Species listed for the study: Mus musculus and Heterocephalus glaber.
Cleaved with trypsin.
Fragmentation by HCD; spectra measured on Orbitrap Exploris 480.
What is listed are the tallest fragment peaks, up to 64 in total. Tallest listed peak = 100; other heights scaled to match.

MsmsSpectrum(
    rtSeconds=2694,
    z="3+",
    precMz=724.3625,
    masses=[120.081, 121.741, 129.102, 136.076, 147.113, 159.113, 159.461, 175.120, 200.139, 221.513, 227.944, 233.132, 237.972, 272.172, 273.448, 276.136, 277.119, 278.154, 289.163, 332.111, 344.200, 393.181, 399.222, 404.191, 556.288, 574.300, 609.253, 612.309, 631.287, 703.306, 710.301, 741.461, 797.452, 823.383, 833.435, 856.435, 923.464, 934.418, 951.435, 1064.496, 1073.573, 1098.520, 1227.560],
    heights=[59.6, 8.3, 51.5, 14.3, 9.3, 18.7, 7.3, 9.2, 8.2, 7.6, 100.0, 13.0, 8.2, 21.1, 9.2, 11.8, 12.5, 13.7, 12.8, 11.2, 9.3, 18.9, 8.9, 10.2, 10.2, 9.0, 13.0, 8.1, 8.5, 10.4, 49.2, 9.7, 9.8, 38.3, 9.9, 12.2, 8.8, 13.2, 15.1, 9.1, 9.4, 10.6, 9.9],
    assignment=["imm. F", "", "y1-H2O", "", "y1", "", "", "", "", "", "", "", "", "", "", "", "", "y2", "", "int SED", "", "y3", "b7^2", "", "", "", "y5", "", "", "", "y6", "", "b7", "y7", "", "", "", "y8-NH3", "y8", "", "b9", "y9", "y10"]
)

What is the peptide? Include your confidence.
IKENIQAFEFQLTSEDMK
How sure: almost certain, 99%

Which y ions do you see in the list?
y1, y2, y3, y5, y6, y7, y8, y9 and y10.